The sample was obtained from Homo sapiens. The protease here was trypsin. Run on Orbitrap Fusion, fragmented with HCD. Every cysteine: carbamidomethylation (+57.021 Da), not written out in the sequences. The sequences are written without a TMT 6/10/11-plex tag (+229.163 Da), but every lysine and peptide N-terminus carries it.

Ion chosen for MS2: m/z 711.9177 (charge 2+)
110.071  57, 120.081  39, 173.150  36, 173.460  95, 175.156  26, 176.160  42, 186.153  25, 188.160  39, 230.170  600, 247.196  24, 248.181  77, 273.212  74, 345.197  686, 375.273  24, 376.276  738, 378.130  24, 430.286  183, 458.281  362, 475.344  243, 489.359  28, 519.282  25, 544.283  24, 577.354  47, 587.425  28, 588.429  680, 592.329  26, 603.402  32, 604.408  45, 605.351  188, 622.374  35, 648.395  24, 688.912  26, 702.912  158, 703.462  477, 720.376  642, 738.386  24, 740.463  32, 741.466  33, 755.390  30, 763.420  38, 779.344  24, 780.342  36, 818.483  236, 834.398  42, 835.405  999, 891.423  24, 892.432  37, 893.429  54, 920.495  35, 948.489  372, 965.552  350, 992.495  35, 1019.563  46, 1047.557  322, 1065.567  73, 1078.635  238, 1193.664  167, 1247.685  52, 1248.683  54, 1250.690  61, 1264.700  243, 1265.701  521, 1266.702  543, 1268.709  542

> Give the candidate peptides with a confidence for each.
DIFDDLVK 99%

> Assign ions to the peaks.
immonium F at 120.081 | whole tag at 230.170 | b1 at 345.197 | y1 at 376.276 | internal-FDD at 378.130 | a2 at 430.286 | b2 at 458.281 | y2 at 475.344 | a3 at 577.354 | y3 at 588.429 | b3 at 605.351 | prec-H2O++ at 702.912 | y4 at 703.462 | b4 at 720.376 | y5 at 818.483 | b5 at 835.405 | a6 at 920.495 | b6 at 948.489 | y6 at 965.552 | a7 at 1019.563 | b7 at 1047.557 | y7 at 1078.635

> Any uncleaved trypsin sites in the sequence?
Zero missed sites.